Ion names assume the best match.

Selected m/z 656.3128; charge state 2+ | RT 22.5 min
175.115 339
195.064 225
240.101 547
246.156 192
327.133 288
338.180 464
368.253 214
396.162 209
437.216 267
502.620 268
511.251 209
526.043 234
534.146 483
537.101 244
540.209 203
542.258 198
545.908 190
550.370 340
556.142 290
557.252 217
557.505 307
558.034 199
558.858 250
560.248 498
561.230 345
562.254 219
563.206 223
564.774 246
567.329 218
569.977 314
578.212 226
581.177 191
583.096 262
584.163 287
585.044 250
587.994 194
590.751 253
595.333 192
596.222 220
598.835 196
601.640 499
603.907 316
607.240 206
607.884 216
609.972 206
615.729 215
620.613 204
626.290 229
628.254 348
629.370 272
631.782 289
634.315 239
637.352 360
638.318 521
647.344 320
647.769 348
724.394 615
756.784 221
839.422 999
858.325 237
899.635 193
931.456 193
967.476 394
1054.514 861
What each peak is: y1 = 175.12, b2-18 = 240.10, y2 = 338.18, y6 = 724.39, y7 = 839.42, y8 = 967.48, y9 = 1054.51
Peptide: EQSQDSSLVYR (confident)
Calculated monoisotopic mass: 1310.6103 Da | Mass error: +0.6 ppm | Matched intensity: 22% | Bonds covered: 6 of 10 | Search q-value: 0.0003 | Protein: Arginine decarboxylase (TGME49_280700, A0A125YK43) | Position in protein: 318-328 | Order not shown by the fragments: E1-Q2, S6-V9

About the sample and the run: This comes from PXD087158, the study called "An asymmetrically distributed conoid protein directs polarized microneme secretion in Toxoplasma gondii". This one is from Toxoplasma gondii ME49. Recorded for this sample: extract: streptavidin enrichment of biotinylated proteins, in-gel tryptic digest. Proteolytic enzyme: trypsin.